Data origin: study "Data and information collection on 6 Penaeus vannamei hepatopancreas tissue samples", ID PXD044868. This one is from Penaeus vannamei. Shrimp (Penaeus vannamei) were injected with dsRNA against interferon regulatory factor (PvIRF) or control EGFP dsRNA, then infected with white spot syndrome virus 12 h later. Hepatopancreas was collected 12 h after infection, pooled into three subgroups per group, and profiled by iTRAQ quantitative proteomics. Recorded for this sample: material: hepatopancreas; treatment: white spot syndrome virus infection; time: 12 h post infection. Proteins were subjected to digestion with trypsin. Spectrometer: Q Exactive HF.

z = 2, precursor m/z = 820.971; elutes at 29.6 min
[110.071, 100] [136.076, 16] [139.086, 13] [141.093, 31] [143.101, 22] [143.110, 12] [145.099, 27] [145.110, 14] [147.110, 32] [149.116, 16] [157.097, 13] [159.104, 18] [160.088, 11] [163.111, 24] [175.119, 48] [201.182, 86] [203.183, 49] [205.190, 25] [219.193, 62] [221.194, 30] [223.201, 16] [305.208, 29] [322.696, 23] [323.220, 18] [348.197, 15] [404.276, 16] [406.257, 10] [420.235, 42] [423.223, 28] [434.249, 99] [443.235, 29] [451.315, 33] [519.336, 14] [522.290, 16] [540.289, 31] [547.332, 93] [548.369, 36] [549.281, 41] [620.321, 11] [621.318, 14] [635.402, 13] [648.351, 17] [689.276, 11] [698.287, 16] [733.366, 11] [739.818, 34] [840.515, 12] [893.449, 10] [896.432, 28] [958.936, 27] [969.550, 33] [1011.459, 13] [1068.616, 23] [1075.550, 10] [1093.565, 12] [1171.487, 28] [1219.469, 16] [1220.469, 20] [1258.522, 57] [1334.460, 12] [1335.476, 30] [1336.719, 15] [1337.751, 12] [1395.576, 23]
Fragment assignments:
451.32  y(1)
548.37  y(2)
635.40  y(3)
434.25  b(1)
549.28  b(2)
648.35  b(3)
893.45  b(6)
1093.57  b(8)
1075.55  b(8)-H2O
406.26  a(1)
Plausible peptides:
1) [iTRAQ8plex]-EDVSASLSPK[iTRAQ8plex] (confidence 99%)
Modifications: an iTRAQ 8-plex tag on the N-terminus and an iTRAQ 8-plex tag on K10
Chemical formula: C57[13C]14H121N17[15N]2O24
Calculated monoisotopic mass: 1639.9242 Da
Cleavages seen: 7 of 9
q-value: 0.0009
Protein: Transmembrane protein 245 (C7M84_004490, A0A423TKD5)
Organism: Penaeus vannamei
Order not fixed by the main ion series: S4-S6